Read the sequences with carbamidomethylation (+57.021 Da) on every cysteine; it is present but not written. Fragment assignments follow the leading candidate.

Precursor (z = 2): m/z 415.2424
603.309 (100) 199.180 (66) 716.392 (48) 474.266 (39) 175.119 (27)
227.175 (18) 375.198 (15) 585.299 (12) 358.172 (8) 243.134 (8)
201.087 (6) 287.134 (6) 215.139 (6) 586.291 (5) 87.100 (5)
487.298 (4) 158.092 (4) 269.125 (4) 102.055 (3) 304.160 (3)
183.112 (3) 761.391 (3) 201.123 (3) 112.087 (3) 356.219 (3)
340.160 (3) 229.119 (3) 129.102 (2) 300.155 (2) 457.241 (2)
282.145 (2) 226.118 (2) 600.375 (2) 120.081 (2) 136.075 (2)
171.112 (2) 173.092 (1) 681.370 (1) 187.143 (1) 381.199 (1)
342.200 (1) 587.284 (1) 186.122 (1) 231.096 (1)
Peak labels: 603.31 [y5], 199.18 [a2], 716.39 [y6], 474.27 [y4], 175.12 [y1], 227.18 [b2], 375.20 [y3], 585.30 [y5-H2O], 358.17 [y3-NH3], 243.13 [internal-LE], 201.09 [internal-AE], 287.13 [y2-NH3], 215.14 [internal-LE-CO], 158.09 [y1-NH3], 102.06 [Imm-E], 304.16 [y2], 201.12 [internal-EV-CO], 112.09 [Imm-R-NH3], 356.22 [b3], 229.12 [internal-EV], 300.16 [internal-EVA], 457.24 [y4-NH3], 282.15 [internal-EVA-H2O], 171.11 [internal-VA], 173.09 [internal-AE-CO], 342.20 [internal-LEV]
Proposed peptide: ILEVAER - 60%; alternatively LLEVAER - 40%

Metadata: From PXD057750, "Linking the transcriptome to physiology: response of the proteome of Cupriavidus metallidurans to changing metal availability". This one is from Cupriavidus metallidurans CH34. Sample details: medium: Tris-buffered mineral salt medium with sodium gluconate. The peptides come from proteins digested with trypsin. Instrument: Orbitrap Exploris 480 (fragmentation by HCD).